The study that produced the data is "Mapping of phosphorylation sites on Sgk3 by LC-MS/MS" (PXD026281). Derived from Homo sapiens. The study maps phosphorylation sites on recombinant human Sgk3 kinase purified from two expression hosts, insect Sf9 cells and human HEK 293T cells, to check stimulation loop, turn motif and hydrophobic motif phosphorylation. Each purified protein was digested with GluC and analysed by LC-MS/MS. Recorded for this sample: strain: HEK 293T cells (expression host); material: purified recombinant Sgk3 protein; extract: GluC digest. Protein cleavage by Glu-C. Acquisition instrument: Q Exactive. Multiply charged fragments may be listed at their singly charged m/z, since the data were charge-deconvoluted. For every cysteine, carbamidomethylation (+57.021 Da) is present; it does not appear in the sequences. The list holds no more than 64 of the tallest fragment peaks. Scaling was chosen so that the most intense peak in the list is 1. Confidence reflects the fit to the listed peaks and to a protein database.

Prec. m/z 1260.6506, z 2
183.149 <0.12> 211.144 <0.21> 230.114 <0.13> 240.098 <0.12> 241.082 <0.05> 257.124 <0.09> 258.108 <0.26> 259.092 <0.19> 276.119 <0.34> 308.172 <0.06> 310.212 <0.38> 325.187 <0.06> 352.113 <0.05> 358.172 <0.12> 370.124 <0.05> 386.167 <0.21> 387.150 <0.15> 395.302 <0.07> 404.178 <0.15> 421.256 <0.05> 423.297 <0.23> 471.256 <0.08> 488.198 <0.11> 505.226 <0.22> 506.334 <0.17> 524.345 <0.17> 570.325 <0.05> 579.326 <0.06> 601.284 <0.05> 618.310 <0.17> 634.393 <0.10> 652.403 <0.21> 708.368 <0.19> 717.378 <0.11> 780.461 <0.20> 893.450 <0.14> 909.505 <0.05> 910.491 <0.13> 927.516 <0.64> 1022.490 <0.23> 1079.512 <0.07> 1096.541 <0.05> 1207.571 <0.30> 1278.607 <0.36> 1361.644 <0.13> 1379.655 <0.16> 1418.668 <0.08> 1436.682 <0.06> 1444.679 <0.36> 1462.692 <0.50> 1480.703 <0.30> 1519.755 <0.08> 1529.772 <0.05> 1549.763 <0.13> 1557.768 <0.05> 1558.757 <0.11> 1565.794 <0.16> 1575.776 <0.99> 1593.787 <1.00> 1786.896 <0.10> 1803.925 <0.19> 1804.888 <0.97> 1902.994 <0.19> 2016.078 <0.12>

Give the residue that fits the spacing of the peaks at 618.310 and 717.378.
A residue mass of 99.068, that of valine (V), matches the observed gap of 99.068.

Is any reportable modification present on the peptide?
The answer is no.

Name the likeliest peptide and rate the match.
LGHLSAEGQEGQATTIPIVLTQQE
Match confidence: 99%

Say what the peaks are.
* 1593.787 = b16
* 1575.776 = b16-H2O
* 927.516 = y8
* 1462.692 = b15-H2O
* 310.212 = int. PIV
* 1278.607 = b13
* 276.119 = y2
* 1480.703 = b15
* 1207.571 = b12
* 258.108 = y2-H2O
* 1022.490 = b10
* 423.297 = int. IPIV
* 505.226 = y4
* 652.403 = int. PIVLTQ
* 211.144 = int. IP
* 386.167 = y3-H2O
* 259.092 = y2-NH3
* 708.368 = b7
* 1902.994 = b19
* 1803.925 = b18
* 524.345 = int. PIVLT
* 618.310 = y5
* 1379.655 = b14
* 1565.794 = a16
* 387.150 = y3-NH3
* 404.178 = y3
* 893.450 = b9
* 1361.644 = b14-H2O
* 230.114 = int. TQ
* 910.491 = y8-NH3
* 183.149 = int. IP-CO
* 358.172 = int. TQQ
* 2016.078 = b20
* 488.198 = y4-NH3
* 717.378 = y6
* 1786.896 = b18-NH3
* 257.124 = int. QQ
* 471.256 = int. LTQQ
* 1079.512 = b11
* 308.172 = b3
* 579.326 = b6
* 909.505 = y8-H2O
* 421.256 = b4
* 601.284 = y5-NH3

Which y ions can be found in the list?
y2, y3, y4, y5, y6 and y8.

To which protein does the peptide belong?
Host cell factor 1 (HCFC1, P51610), residues 1667 to 1690.

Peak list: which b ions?
b3, b4, b6, b7, b9, b10, b11, b12, b13, b14, b15, b16, b18, b19 and b20.